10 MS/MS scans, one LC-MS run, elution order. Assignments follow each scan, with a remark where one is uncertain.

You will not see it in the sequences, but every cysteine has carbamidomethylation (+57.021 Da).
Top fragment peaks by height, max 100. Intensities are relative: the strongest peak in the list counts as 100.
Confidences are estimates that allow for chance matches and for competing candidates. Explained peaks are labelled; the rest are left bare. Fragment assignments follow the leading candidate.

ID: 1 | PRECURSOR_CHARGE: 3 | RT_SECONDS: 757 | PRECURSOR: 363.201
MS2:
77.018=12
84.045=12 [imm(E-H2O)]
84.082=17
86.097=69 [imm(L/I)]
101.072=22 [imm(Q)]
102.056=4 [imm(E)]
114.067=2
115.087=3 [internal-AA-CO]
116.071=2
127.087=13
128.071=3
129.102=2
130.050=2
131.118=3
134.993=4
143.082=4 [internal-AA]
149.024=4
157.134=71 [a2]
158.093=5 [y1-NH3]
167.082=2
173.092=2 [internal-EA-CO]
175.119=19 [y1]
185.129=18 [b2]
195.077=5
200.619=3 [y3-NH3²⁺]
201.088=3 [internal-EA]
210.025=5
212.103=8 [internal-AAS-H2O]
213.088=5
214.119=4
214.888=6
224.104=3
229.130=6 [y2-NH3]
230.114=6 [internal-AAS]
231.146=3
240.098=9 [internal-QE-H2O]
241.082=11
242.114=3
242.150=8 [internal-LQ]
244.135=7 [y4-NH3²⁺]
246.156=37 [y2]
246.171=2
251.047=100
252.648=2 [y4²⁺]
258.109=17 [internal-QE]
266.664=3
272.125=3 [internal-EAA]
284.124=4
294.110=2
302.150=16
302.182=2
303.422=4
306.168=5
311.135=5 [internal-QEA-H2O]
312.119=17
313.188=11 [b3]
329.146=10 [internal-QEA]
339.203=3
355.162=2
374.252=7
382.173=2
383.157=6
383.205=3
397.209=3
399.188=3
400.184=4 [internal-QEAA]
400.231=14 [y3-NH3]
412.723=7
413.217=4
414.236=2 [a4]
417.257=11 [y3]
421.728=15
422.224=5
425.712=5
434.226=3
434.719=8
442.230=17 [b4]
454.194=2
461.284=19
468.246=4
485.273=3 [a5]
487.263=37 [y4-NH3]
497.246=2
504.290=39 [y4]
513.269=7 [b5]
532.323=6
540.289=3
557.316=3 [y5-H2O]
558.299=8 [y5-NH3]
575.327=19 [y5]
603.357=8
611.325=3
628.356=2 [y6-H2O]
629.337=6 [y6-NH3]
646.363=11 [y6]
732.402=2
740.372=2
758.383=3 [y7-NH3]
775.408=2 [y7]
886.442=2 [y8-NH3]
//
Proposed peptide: ALQEAASK(carb)AR
Confidence: 90%

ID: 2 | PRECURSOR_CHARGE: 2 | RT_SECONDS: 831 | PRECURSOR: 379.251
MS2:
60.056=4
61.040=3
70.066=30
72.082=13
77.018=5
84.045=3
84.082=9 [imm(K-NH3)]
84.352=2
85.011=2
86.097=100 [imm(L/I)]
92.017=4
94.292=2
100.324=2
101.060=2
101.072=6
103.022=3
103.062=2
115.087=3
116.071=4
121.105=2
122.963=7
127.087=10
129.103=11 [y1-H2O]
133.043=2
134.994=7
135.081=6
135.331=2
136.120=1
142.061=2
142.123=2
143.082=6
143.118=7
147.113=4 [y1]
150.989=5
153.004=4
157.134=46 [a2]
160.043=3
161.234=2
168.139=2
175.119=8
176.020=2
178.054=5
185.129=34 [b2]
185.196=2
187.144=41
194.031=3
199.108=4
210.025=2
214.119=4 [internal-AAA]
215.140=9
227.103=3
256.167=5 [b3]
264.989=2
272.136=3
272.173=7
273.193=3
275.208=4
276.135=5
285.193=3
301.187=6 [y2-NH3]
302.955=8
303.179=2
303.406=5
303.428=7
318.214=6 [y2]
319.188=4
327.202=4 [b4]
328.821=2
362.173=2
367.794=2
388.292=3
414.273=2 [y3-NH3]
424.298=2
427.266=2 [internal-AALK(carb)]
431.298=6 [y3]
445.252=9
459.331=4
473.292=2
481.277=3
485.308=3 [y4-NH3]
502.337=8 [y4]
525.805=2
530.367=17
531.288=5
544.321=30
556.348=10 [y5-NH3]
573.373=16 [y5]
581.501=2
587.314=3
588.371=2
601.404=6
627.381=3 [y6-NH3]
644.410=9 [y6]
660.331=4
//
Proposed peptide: LAAALK(carb)K
Confidence: 90%

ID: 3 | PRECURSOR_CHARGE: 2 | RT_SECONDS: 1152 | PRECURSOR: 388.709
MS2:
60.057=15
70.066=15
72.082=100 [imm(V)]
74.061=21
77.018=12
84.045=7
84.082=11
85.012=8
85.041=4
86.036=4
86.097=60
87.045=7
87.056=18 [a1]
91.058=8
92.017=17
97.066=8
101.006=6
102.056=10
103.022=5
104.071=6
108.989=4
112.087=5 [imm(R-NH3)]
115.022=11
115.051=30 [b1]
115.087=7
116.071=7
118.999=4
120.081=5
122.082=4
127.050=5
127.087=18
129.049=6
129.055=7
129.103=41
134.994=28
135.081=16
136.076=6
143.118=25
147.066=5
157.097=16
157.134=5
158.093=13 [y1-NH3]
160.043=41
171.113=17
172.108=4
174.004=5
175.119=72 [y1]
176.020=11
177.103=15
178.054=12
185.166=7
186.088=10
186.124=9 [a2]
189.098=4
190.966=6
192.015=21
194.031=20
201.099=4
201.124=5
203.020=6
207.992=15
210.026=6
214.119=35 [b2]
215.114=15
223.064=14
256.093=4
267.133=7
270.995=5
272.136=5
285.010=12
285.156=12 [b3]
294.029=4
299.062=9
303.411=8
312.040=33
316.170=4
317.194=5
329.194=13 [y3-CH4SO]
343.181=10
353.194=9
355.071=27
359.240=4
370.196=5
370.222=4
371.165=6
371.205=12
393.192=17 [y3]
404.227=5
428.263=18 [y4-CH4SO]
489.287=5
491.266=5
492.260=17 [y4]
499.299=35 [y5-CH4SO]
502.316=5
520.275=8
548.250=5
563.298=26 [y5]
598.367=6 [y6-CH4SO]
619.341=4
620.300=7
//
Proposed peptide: (carb)-AVAVAM(ox)R
Confidence: 85%
Other contenders: another sequence or form - 15%

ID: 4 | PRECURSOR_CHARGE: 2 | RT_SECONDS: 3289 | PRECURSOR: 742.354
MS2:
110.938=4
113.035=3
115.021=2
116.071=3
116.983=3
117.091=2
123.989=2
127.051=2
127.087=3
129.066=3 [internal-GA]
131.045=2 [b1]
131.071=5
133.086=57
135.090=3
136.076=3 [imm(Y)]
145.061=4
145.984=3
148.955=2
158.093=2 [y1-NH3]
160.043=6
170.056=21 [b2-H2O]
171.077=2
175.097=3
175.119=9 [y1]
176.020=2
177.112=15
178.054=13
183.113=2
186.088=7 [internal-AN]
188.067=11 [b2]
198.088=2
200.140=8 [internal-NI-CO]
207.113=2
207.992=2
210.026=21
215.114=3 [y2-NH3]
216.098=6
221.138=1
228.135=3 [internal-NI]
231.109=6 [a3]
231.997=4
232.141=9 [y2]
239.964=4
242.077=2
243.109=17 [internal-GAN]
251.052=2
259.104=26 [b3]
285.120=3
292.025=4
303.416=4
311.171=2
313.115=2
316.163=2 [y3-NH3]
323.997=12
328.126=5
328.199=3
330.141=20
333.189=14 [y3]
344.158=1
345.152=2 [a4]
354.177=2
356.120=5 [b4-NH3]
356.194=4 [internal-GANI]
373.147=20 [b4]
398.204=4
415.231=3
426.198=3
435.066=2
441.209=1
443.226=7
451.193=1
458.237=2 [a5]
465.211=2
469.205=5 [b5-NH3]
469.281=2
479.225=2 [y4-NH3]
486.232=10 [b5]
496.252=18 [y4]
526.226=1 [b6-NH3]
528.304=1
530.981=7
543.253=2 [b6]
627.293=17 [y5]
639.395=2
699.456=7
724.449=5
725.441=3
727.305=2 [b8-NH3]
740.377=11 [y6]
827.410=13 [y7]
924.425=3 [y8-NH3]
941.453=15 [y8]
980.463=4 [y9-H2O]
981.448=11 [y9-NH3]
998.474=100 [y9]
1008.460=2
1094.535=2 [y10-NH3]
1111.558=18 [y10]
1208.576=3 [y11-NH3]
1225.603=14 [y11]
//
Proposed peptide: (carb)-SGANIGNSLMYTGR
Confidence: 85%
Other contenders: another sequence or form - 15%

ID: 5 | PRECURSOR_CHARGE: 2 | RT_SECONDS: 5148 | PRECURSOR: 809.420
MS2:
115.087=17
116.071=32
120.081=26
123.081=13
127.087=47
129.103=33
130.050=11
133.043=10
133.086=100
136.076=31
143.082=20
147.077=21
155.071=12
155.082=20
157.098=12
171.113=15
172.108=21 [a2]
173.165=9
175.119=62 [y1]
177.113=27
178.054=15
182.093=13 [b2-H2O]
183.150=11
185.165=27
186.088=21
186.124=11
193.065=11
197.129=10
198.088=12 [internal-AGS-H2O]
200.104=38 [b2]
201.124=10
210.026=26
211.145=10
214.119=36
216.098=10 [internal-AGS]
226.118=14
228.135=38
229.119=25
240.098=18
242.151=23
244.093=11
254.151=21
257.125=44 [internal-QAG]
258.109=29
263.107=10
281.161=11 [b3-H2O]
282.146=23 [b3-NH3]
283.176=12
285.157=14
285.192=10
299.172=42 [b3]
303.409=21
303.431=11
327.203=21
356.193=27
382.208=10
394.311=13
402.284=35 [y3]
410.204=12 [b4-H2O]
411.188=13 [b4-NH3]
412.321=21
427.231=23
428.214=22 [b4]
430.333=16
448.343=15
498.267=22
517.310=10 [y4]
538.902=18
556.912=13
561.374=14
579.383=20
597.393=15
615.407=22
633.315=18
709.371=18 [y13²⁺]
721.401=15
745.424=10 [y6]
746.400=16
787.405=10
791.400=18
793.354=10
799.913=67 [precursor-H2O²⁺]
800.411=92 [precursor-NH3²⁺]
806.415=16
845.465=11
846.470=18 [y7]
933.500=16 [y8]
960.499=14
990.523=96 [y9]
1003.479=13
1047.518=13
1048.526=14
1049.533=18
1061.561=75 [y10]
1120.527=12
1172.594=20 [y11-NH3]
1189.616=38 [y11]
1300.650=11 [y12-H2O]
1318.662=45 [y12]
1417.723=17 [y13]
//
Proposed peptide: QAVEQAGSTEVDKVR picked at isotope +1
Confidence: 99%

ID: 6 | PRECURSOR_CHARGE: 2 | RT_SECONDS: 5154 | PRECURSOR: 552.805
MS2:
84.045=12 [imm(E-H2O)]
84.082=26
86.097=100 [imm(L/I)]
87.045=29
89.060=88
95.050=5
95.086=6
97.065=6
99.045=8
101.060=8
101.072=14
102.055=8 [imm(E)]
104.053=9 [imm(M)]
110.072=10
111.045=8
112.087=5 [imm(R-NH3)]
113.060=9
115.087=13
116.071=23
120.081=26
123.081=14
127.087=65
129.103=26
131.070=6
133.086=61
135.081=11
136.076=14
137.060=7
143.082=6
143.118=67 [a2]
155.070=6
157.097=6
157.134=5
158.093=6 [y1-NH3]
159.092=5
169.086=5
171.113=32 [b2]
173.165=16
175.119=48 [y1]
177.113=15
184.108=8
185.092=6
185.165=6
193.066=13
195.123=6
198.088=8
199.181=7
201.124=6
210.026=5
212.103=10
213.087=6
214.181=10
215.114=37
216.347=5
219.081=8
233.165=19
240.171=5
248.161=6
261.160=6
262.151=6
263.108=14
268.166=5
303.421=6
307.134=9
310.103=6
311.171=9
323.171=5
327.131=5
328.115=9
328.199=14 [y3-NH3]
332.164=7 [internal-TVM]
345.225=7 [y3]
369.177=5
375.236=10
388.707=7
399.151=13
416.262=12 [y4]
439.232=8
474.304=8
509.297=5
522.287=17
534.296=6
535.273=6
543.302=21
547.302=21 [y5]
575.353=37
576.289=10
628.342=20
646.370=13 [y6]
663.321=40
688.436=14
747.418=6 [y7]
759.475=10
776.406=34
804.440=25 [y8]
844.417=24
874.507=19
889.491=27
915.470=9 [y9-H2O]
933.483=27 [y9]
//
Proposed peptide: AVEGTVMAGLR picked at isotope +1
Confidence: 90%

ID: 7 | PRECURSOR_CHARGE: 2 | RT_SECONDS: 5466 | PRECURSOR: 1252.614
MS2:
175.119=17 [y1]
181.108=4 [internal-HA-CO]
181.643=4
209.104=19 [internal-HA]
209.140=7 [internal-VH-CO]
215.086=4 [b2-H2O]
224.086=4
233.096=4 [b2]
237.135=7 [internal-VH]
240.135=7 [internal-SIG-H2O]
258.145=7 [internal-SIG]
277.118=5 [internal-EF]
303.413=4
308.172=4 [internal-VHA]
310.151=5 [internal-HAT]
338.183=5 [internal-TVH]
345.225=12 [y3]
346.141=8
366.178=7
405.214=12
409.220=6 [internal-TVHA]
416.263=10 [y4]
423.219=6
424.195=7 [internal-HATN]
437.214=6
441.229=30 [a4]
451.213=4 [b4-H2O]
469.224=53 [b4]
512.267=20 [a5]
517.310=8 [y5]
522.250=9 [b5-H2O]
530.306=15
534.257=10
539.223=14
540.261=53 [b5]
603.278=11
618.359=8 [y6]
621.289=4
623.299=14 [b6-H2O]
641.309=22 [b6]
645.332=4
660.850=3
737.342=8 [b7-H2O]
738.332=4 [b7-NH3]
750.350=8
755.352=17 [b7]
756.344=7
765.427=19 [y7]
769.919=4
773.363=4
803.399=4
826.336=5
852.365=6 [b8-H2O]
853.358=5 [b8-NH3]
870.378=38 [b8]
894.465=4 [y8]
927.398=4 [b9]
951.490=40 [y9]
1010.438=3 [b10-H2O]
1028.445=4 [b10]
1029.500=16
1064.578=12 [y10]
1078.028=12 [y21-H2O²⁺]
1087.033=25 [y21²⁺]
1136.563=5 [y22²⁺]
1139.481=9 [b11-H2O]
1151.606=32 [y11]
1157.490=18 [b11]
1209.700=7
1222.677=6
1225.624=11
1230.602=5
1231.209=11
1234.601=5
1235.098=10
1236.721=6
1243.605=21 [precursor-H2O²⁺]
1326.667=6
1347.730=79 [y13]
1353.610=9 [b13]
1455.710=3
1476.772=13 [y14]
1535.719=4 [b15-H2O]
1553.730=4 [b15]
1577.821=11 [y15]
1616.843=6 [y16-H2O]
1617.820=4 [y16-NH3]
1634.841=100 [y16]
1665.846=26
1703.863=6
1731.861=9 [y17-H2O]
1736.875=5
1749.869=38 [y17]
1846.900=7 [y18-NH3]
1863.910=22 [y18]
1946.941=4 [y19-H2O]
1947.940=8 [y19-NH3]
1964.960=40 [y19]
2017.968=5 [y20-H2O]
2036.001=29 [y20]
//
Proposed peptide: MTVHATNN(deam)GTEPVSIGEFTTAGIR
Confidence: 99%

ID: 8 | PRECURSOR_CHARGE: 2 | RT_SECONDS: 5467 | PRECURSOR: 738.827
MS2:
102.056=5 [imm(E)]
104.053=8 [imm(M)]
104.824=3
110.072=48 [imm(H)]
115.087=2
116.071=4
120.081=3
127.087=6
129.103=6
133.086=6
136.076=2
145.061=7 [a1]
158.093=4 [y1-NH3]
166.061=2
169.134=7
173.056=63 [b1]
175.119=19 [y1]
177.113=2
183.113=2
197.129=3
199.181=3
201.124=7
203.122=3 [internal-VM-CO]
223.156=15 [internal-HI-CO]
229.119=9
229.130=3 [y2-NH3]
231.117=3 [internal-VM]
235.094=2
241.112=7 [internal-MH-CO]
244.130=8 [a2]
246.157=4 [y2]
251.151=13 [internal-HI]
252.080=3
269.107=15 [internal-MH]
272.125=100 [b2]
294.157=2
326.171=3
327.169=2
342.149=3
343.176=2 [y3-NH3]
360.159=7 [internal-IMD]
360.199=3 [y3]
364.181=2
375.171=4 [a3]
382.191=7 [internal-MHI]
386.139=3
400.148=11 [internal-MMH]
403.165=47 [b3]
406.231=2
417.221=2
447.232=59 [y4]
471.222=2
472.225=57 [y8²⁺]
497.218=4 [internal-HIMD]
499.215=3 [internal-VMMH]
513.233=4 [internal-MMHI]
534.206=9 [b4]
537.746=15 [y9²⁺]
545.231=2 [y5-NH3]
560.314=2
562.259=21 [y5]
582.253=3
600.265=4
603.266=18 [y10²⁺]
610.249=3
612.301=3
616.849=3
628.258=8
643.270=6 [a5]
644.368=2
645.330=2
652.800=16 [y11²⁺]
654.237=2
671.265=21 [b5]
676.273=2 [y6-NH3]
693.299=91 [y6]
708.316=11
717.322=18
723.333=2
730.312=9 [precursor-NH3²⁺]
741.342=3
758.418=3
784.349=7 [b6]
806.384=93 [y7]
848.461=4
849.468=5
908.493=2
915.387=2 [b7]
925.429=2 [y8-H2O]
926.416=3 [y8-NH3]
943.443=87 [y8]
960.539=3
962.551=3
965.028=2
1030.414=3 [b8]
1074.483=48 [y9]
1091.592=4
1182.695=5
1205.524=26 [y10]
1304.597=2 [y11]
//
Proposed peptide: (carb)-EVMMHIMDSNAR
Confidence: 90%

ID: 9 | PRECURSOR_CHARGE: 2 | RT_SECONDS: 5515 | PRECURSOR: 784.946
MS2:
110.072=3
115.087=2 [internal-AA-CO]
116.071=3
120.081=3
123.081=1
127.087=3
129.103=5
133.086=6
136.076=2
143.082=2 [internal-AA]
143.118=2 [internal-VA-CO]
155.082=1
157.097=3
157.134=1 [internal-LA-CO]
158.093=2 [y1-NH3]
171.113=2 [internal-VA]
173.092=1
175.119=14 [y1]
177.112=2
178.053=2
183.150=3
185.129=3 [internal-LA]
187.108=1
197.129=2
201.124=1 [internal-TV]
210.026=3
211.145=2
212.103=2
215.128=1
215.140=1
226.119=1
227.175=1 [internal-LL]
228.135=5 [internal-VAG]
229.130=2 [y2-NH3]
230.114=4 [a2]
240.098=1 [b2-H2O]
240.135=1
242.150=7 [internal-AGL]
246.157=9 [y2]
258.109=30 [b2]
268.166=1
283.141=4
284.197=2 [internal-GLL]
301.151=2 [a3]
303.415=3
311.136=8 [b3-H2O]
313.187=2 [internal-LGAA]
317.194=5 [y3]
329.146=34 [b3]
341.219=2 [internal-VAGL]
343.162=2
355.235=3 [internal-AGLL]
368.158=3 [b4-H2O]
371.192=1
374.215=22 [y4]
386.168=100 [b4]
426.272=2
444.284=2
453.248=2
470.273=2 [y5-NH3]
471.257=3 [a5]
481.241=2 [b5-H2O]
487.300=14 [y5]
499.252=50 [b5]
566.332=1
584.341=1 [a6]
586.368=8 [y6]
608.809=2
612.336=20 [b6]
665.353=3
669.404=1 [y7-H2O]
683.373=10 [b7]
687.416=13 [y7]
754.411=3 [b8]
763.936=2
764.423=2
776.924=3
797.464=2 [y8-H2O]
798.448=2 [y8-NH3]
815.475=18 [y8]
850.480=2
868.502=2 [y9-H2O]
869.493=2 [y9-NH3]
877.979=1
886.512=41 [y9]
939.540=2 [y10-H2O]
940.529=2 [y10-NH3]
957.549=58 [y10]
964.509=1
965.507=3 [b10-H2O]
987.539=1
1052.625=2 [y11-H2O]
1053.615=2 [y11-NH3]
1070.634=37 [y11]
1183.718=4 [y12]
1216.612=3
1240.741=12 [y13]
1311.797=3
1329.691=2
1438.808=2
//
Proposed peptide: (carb)-DVAGLLAAQTVLGAAR
Confidence: 85%
Other contenders: another sequence or form - 15%

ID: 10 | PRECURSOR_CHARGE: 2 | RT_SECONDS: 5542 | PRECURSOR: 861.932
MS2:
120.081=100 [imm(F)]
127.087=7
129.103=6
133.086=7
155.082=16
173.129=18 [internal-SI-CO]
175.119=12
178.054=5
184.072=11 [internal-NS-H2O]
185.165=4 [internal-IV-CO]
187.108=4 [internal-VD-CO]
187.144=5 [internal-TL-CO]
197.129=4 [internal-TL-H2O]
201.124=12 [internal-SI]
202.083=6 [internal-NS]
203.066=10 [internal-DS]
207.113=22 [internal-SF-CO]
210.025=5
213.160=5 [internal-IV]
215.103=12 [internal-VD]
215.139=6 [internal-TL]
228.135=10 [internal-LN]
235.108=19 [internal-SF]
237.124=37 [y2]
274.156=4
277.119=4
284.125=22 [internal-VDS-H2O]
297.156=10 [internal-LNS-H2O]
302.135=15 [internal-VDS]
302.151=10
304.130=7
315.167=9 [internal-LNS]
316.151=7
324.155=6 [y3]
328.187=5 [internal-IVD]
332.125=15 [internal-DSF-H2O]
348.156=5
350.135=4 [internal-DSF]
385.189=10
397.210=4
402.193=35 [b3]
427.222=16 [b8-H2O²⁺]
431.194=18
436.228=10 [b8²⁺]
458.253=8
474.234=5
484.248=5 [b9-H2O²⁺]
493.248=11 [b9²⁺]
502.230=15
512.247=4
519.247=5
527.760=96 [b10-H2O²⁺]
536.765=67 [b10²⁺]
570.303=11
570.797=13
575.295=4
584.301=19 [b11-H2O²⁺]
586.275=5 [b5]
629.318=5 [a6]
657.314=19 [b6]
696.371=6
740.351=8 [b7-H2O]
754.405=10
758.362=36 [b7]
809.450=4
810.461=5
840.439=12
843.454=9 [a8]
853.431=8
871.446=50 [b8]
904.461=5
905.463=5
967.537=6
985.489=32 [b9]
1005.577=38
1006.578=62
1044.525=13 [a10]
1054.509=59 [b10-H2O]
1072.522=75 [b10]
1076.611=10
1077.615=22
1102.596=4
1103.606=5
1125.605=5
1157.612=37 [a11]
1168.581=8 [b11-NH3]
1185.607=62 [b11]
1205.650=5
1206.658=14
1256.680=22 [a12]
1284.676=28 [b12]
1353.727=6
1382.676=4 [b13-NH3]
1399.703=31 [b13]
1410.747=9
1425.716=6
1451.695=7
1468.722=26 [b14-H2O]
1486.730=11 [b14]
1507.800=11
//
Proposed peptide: (carb)-AMRPSATLNSIVDSFA
Confidence: 80%
Other contenders: another sequence or form - 20%

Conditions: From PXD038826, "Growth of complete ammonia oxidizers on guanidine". Biological source: Candidatus Nitrospira inopinata. The proteins were cleaved with trypsin. Fragment spectra were generated by HCD and measured on Q Exactive HF.